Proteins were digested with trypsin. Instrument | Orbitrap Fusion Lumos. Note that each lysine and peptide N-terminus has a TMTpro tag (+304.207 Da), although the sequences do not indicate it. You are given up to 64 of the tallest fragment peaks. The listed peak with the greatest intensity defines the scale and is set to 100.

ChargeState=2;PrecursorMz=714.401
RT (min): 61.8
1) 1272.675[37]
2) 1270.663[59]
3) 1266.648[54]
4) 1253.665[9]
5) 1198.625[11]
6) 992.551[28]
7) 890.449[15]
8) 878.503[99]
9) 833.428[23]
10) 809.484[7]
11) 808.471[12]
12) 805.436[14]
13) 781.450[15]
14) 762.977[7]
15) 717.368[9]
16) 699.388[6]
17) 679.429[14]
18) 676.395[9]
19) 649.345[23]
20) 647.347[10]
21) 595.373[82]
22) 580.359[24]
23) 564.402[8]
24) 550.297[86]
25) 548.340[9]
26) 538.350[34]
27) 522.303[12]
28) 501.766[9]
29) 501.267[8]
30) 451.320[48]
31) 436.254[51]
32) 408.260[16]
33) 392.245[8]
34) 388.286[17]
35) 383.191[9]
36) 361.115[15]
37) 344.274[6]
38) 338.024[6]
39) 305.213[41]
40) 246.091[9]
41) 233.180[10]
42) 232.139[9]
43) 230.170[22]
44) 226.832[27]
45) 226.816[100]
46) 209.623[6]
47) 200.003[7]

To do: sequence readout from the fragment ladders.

The uncharged mass of the precursor at m/z 714.401 (2+) is 1426.787 Da.

y-ion series, C-terminus onward, starting at 19.018 (water plus a proton):
y1 451.320: +432.302 = K(+304.21)
y2 538.350: +87.030 = S
y3 595.373: +57.023 = G
y4 781.450: +186.077 = W
y5 878.503: +97.053 = P
y6 992.551: +114.048 = N
Remainder from the last y ion to MH+: 435.24 = M with the terminal +304.21

Reading the b ions from the N-terminus, with a proton (1.007) as the start:
b1 436.254: +435.247 = M with the terminal +304.21
b2 550.297: +114.043 = N
b3 647.347: +97.050 = P
b4 833.428: +186.081 = W
b5 890.449: +57.021 = G
The whole peptide (MH+ - H2O) lies 519.34 above the last b ion, matching possibly K(+304.21) + S

Spectrum assigned to MNPWGSK (calc. 1426.789 Da).

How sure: very high, 99%
Identified fragments: 451.32 y1; 538.35 y2; 595.37 y3; 781.45 y4; 878.50 y5; 992.55 y6; 436.25 b1; 550.30 b2; 647.35 b3; 833.43 b4; 890.45 b5; 408.26 a1; 522.30 a2; 805.44 a4; 305.21 intact tag